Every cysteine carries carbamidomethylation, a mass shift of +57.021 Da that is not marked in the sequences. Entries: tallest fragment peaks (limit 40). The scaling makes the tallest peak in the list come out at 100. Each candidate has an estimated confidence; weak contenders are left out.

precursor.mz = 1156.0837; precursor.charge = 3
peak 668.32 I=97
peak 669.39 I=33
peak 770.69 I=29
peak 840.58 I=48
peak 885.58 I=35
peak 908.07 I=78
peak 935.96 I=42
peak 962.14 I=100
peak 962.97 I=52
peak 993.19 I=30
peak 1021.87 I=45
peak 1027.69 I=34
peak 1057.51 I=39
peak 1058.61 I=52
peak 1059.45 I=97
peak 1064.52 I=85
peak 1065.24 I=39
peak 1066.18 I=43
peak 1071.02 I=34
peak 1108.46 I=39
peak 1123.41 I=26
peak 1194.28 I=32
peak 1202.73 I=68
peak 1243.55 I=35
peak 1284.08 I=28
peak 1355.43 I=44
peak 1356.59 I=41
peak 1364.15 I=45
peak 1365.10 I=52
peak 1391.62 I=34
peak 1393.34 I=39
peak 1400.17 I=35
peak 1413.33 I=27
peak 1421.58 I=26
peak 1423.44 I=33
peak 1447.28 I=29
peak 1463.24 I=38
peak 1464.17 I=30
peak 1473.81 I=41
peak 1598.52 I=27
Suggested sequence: CDQ[-17.0265]HTDCYSCTANTNDCHWCNDHCVPR
Estimated probability: 0.30
Peak labels: 668.32 -> y5+, 669.39 -> y5+ isotope, 770.69 -> y11++, 885.58 -> y13++, 935.96 -> y14++, 993.19 -> y15++, 1027.69 -> y24+++, 1057.51 -> y8+, 1064.52 -> y25+++, 1202.73 -> y19++, 1243.55 -> y9+, 1284.08 -> y20++, 1364.15 -> y21++, 1400.17 -> b22++, 1421.58 -> y22++, 1598.52 -> b25++

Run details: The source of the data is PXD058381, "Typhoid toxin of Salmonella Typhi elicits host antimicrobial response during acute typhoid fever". The analysed material came from Homo sapiens. Sample details: material: blood plasma, immunodepleted of 14 abundant proteins. Protein cleavage by trypsin. MS/MS on LTQ Orbitrap Elite, fragmentation by CID. Expect fragment mass errors of up to 0.5 m/z.